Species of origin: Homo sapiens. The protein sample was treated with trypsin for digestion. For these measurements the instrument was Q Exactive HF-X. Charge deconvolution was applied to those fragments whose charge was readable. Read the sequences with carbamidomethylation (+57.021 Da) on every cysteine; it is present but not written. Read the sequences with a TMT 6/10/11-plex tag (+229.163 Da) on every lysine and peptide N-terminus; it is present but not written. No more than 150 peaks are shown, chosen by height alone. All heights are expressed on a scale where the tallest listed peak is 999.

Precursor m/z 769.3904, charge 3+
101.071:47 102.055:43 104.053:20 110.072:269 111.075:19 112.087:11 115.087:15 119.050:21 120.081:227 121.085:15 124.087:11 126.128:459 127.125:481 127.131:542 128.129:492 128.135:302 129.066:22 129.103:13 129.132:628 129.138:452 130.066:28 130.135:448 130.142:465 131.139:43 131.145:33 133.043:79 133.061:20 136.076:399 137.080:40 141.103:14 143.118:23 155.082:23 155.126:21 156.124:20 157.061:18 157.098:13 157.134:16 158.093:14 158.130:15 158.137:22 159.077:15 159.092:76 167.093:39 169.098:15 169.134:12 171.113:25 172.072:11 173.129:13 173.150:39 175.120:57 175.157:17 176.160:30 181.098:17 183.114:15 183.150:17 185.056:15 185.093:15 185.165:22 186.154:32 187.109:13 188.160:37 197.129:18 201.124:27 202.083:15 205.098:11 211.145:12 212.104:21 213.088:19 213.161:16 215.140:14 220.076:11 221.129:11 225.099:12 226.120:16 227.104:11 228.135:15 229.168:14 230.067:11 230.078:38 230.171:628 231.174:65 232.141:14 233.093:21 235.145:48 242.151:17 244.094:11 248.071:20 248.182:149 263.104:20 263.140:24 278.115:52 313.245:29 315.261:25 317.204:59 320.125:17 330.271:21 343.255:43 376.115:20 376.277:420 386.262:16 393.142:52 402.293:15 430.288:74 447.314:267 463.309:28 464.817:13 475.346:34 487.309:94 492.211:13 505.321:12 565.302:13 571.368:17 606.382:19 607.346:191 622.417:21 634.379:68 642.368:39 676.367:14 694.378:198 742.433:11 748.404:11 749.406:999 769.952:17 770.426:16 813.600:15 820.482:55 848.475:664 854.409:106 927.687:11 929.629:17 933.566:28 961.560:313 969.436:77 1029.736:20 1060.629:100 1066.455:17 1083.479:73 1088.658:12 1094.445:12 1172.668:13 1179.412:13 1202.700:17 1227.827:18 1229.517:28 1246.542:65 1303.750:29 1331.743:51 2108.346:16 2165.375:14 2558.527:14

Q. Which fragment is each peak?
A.
  376.277 y1
  447.314 y2
  607.346 y3
  694.378 y4
  854.409 y5
  969.436 y6
  1083.479 y7
  1246.542 y8
  317.204 b1
  430.288 b2
  487.309 b3
  634.379 b4
  749.406 b5
  848.475 b6
  961.560 b7
  1060.629 b8
  676.367 y4-H2O
  1066.455 y7-NH3
  1229.517 y8-NH3
  402.293 a2
  606.382 a4
  820.482 a6
  933.566 a7
  143.118 int LG-CO
  171.113 int LG
  185.165 int VI-CO
  202.083 int ND-CO
  205.098 int GF
  213.161 int VI
  220.076 int CS-CO
  230.078 int ND
  235.145 int VY-CO
  248.071 int CS
  263.104 int FD
  263.140 int VY
  278.115 int YN
  320.125 int GFD
  393.142 int YND
  492.211 int VYND
  120.081 imm(F)
  133.043 imm(C(cam))
  136.076 imm(Y)
  230.171 tag ion
  126.128 reporter ion
  127.125 reporter ion
  127.131 reporter ion
  128.129 reporter ion
  128.135 reporter ion
  129.132 reporter ion
  129.138 reporter ion
  130.135 reporter ion
  130.142 reporter ion
  131.139 reporter ion
  131.145 reporter ion
  121.085 imm(F) isotope
  137.080 imm(Y) isotope
  231.174 tag ion isotope

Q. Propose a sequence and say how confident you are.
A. SLGFDVIVYNDCSCAK
Conf.: 99%